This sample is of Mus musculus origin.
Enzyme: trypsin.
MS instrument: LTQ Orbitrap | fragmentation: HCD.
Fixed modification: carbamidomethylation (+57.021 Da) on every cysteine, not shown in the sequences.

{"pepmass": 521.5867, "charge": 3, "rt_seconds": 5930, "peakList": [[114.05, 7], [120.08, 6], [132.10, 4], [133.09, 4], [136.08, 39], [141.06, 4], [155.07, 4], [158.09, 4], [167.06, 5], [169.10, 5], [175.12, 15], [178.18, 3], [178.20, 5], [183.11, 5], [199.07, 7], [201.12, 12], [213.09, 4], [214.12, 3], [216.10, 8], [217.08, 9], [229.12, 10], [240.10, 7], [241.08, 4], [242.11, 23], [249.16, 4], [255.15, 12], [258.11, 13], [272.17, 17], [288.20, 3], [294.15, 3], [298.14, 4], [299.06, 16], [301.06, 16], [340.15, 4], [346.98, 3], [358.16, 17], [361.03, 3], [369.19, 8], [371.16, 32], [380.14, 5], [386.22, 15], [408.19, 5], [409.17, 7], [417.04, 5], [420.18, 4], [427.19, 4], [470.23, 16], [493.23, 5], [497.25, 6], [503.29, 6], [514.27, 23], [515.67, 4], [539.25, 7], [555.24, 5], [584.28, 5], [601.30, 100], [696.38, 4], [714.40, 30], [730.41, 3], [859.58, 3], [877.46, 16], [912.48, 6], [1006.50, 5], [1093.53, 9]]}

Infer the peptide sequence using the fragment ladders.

Taking the precursor at m/z 521.5867 with its charge of 3+, we get a neutral mass of 1561.738 Da.

y series from the C-terminal end, starting value H2O + H+ (19.018):
y1 175.12: +156.10 = R
y2 272.17: +97.05 = P
y3 386.22: +114.05 = N
y4 514.27: +128.05 = Q
y5 601.30: +87.03 = S
y6 714.40: +113.10 = L/I
y8 1006.50: +292.10 = a gap, perhaps E + Y
y9 1093.53: +87.03 = S
Mass difference, last y ion to MH+: 469.22 = unidentified residues

b-ion ladder, read starting at the N-terminus, from a single proton (1.007):
b1 114.05: +113.04 = A with the terminal +42.01
b2 242.11: +128.06 = Q
b3 371.16: +129.05 = E
b4 470.23: +99.07 = V

Putting the steps together: [Acetyl]-AQEVS<gap 292.10>LSQNPR. This is not a full sequence. I and L are not distinguished.

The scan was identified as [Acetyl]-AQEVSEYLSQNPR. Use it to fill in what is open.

EY weighs 292.106, for the gap of 292.10.
Whole peptide: calculated 1561.737 Da, measured 1561.738.

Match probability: 99%
Ion assignments: 175.12 = y1, 272.17 = y2, 386.22 = y3, 514.27 = y4, 601.30 = y5, 714.40 = y6, 1006.50 = y8, 1093.53 = y9, 114.05 = b1, 242.11 = b2, 371.16 = b3, 470.23 = b4, 158.09 = y1-NH3, 255.15 = y2-NH3, 369.19 = y3-NH3, 497.25 = y4-NH3, 584.28 = y5-NH3, 696.38 = y6-H2O, 539.25 = b5-H2O, 214.12 = a2, 183.11 = int(LS-H2O), 199.07 = int(SE-H2O), 201.12 = int(LS), 216.10 = int(SQ), 217.08 = int(SE), 229.12 = int(EV), 240.10 = int(QE-H2O), 258.11 = int(QE), 380.14 = int(SEY), 493.23 = int(SEYL), 136.08 = imm. Y